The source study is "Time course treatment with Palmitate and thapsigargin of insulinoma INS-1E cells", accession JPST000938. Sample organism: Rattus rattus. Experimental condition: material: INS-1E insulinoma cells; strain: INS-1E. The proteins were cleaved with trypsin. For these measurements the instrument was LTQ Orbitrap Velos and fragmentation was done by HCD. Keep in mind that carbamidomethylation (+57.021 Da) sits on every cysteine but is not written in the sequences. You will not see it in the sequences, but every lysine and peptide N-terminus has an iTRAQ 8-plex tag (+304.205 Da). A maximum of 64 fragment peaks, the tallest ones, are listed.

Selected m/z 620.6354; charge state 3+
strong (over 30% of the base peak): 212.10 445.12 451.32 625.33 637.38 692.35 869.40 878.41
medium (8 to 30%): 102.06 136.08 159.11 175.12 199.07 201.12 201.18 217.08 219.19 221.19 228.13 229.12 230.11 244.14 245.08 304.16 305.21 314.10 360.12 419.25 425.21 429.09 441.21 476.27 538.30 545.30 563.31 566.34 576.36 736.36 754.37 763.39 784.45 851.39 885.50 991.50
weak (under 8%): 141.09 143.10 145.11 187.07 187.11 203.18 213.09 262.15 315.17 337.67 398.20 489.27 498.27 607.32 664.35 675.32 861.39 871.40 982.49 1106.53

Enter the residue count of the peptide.
A total of 14 residues.

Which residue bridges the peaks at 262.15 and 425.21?
That is a gap of 163.06, so it matches tyrosine (Y) (residue mass 163.06).

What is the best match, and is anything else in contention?
NGSEADIDESLYSR
Match confidence: firm, 99%
Alternative assignments: none in contention

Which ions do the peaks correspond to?
102.06 = imm E, 136.08 = imm Y, 175.12 = y1, 187.07 = internal AD, 199.07 = internal SE-H2O, 201.12 = internal SL, 217.08 = internal SE, 229.12 = internal DI, 244.14 = y2-H2O, 245.08 = internal DE, 262.15 = y2, 304.16 = y5-H2O^2+, 305.21 = whole tag, 419.25 = b1, 425.21 = y3, 476.27 = b2, 538.30 = y4, 545.30 = b3-H2O, 563.31 = b3, 607.32 = y5-H2O, 625.33 = y5, 664.35 = a4, 675.32 = b4-NH3, 692.35 = b4, 736.36 = y6-H2O, 754.37 = y6, 763.39 = b5, 851.39 = y7-H2O, 861.39 = b6-NH3, 869.40 = y7, 878.41 = b6, 982.49 = y8, 991.50 = b7, 1106.53 = b8

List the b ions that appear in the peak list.
b1, b2, b3, b4, b5, b6, b7 and b8.

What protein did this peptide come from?
Ubiquitin-like modifier-activating enzyme 1 (Uba1, Q5U300, Rattus norvegicus), residues 44 to 57.

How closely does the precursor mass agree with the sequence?
Error -0.4 ppm vs. calculated m/z 620.6357.

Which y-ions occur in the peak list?
y1, y2, y3, y4, y5, y6, y7 and y8.